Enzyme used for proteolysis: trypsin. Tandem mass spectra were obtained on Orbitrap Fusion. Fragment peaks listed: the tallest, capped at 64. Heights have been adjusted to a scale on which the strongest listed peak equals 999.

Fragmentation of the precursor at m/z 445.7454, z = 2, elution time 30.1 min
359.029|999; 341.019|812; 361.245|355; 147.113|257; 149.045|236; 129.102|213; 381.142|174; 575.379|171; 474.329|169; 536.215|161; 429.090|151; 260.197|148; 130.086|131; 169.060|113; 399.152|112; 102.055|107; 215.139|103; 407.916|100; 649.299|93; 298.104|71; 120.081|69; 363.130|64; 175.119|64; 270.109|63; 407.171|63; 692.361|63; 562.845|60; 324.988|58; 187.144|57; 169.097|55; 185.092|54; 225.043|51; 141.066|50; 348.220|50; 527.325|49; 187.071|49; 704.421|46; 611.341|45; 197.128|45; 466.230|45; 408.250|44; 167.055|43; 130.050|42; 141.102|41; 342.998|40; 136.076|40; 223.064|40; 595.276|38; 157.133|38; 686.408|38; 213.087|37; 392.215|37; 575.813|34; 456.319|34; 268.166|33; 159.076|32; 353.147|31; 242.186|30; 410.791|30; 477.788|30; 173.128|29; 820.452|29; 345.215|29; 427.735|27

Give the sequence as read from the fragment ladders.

The precursor ion (m/z 445.7454, charge 2+) has a neutral mass of 889.476 Da.

y ions: C-terminus first, starting mass water plus a proton (19.018):
y1 147.113: +128.095 = K
y2 260.197: +113.084 = L/I
y3 361.245: +101.048 = T
y4 474.329: +113.084 = L/I
y5 575.379: +101.050 = T
y6 704.421: +129.042 = E
Mass difference, last y ion to MH+: 186.06 = a gap that fits W, or A + D, or E + G (order open)

Result: [186.06]ETLTLK, incomplete where a mass is shown. L is written for L/I.

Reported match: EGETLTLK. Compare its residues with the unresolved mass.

EG accounts for the 186.06 gap (calc. 186.064).
Total: 889.476 Da calculated, 889.476 Da from the precursor.

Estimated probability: 0.99
Identified fragments:
102.055  a1
129.102  y1-H2O
130.086  y1-NH3
147.113  y1
159.076  a2
169.060  b2-H2O
187.071  b2
242.186  y2-H2O
260.197  y2
298.104  b3-H2O
361.245  y3
399.152  b4-H2O
456.319  y4-H2O
474.329  y4
575.379  y5
686.408  y6-H2O
704.421  y6